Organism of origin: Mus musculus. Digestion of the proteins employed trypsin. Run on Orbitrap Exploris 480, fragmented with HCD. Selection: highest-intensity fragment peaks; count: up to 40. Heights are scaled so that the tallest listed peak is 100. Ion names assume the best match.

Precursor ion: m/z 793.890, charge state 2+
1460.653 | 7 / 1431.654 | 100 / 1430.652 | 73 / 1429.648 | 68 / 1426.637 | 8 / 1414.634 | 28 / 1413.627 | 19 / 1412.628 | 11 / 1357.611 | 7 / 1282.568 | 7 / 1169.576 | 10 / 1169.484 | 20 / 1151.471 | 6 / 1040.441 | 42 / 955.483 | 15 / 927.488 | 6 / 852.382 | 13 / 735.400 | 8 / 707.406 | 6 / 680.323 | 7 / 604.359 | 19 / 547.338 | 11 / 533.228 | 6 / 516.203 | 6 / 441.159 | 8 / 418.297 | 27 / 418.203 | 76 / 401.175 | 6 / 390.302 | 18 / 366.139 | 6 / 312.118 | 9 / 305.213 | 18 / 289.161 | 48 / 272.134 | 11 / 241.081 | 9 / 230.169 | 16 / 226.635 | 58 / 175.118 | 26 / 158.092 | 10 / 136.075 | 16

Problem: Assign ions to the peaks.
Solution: 175.118 (y(1)); 289.161 (y(2)); 418.203 (y(3)); 533.228 (y(4)); 852.382 (y(7)); 1040.441 (y(9)); 1169.484 (y(10)); 418.297 (b(1)); 547.338 (b(2)); 604.359 (b(3)); 735.400 (b(4)); 955.483 (b(6)); 1169.576 (b(8)); 158.092 (y(1)-NH3); 272.134 (y(2)-NH3); 401.175 (y(3)-NH3); 516.203 (y(4)-NH3); 1151.471 (y(10)-H2O); 390.302 (a(1)); 707.406 (a(4)); 927.488 (a(6)); 136.075 (imm(Y)); 305.213 (whole tag)

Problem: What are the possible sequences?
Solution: [TMTpro]-IEGMGYVDENR, probability 99%

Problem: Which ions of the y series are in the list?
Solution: y1, y2, y3, y4, y7, y9 and y10.